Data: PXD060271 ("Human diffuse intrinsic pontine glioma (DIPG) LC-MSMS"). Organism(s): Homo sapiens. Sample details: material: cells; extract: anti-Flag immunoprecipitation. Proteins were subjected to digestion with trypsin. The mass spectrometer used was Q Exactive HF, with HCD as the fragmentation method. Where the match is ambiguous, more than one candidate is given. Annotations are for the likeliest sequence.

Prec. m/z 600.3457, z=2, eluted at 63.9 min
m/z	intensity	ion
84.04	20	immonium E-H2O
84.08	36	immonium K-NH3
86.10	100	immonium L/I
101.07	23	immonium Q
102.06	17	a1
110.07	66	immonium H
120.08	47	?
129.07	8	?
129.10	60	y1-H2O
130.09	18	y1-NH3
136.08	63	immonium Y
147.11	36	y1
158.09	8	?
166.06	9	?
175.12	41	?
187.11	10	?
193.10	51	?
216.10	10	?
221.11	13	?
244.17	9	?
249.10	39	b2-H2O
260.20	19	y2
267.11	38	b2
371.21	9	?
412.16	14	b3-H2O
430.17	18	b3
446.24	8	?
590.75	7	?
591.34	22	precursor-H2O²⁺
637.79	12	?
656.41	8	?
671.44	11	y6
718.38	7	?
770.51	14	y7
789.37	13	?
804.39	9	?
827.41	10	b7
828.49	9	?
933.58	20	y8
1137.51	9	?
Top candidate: EHYVAVQLLK (prob. 99%)
PTMs: none; Bonds covered: 6 of 9; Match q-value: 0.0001; Precursor neutral mass: 1198.677 Da; Order taken from the database: E1-H2, A5-Q7